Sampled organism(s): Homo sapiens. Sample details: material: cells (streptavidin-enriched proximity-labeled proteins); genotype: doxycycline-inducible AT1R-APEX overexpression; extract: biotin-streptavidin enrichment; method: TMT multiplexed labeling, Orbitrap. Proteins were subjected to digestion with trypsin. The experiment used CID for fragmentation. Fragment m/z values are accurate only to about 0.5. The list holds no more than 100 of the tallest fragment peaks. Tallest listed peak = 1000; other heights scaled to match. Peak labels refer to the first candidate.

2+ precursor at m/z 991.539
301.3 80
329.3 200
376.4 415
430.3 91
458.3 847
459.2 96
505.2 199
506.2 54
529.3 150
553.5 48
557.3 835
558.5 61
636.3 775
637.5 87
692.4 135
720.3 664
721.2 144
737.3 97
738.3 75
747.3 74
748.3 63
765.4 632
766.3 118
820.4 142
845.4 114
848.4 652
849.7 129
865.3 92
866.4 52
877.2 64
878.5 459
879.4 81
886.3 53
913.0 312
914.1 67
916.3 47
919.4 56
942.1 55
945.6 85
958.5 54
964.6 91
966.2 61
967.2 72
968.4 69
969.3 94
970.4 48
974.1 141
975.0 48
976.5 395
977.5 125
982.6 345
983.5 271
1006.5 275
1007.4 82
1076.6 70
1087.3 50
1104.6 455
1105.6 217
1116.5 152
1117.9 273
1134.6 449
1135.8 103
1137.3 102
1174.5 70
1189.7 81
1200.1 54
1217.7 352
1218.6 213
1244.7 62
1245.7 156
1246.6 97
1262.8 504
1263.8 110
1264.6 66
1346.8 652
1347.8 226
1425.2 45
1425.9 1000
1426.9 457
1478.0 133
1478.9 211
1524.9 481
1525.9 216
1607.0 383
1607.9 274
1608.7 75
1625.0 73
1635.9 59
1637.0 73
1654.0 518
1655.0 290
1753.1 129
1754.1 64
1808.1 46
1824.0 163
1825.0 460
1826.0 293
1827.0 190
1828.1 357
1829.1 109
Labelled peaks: 376.4 y1 | 505.2 y2 | 636.3 y3 | 765.4 y4 | 878.5 y5 | 1006.5 y6 | 1134.6 y7 | 1262.8 y8 | 1425.9 y9 | 1524.9 y10 | 1654.0 y11 | 329.3 b1 | 458.3 b2 | 557.3 b3 | 720.3 b4 | 848.4 b5 | 976.5 b6 | 1104.6 b7 | 1217.7 b8 | 1346.8 b9 | 1478.0 b10 | 1607.0 b11 | 747.3 y4-H2O | 1116.5 y7-H2O | 1244.7 y8-H2O | 1245.7 y8-NH3 | 1635.9 y11-H2O | 1637.0 y11-NH3 | 958.5 b6-H2O | 301.3 a1 | 430.3 a2 | 529.3 a3 | 692.4 a4 | 820.4 a5 | 1076.6 a7 | 1189.7 a8 | 982.6 precursor-H2O²⁺ | 459.2 b2 isotope | 506.2 y2 isotope | 721.2 b4 isotope | 766.3 y4 isotope | 879.4 y5 isotope | 977.5 b6 isotope | 1007.4 y6 isotope | 1105.6 b7 isotope | 1135.8 y7 isotope | 1218.6 b8 isotope | 1246.6 y8-NH3 isotope | 1263.8 y8 isotope | 1347.8 b9 isotope | 1426.9 y9 isotope | 1525.9 y10 isotope | 1607.9 b11 isotope | 1655.0 y11 isotope
Sequence: [TMT6plex]-VEVYQQQIEMEK[TMT6plex] 0.99
Modified residues: a TMT 6/10/11-plex tag on the N-terminus and a TMT 6/10/11-plex tag on K12
Molecular formula: C82[13C]8H146N18[15N]2O27S
Theoretical neutral mass: 1981.0596 Da
Intensity explained: 75%
Bonds covered: 11 of 11
Protein match: Microtubule-actin cross-linking factor 1, isoforms 6/7 (MACF1, O94854)
Location: 2288-2299